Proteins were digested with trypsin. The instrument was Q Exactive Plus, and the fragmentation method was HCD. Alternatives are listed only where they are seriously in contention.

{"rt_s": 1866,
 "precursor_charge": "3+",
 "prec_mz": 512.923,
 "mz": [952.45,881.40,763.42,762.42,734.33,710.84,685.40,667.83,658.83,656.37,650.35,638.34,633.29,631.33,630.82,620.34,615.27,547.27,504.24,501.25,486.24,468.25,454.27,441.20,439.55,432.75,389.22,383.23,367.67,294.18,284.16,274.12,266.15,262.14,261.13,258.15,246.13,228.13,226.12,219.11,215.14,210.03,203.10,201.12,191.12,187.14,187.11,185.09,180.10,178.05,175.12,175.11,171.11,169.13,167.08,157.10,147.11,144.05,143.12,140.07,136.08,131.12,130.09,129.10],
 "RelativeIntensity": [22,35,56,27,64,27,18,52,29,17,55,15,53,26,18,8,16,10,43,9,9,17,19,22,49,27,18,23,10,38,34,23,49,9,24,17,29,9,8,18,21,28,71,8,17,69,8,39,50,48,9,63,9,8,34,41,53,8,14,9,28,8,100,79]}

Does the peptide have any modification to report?
Nope.

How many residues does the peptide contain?
Residue count: 14.

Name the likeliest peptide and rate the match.
TTPSVVAFTEDNQK (confident, 99%)

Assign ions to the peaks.
129.10 [y(1)-H2O+] | 130.09 [y(1)-NH3+] | 143.12 [int VA-CO] | 147.11 [y(1)+] | 171.11 [int VA] | 175.11 [a(2)+] | 185.09 [b(2)-H2O+] | 187.11 [int SV] | 191.12 [int AF-CO] | 203.10 [b(2)+] | 219.11 [int AF] | 258.15 [y(2)-NH3+] | 266.15 [int PSV-H2O] | 284.16 [int PSV] | 367.67 [y(6)++] | 383.23 [int PSVV] | 389.22 [y(3)+] | 441.20 [y(7)++] | 454.27 [int PSVVA] | 468.25 [b(5)-H2O+] | 504.24 [y(4)+] | 615.27 [y(5)-H2O+] | 633.29 [y(5)+] | 638.34 [b(7)-H2O+] | 656.37 [b(7)+] | 658.83 [y(12)-H2O++] | 667.83 [y(12)++] | 734.33 [y(6)+] | 881.40 [y(7)+] | 952.45 [y(8)+]

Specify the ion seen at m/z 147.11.
m/z 147.11 is y(1)+: the last residue (K), charge 1+.

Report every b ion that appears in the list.
b2 and b7.

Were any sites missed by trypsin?
Count: 0.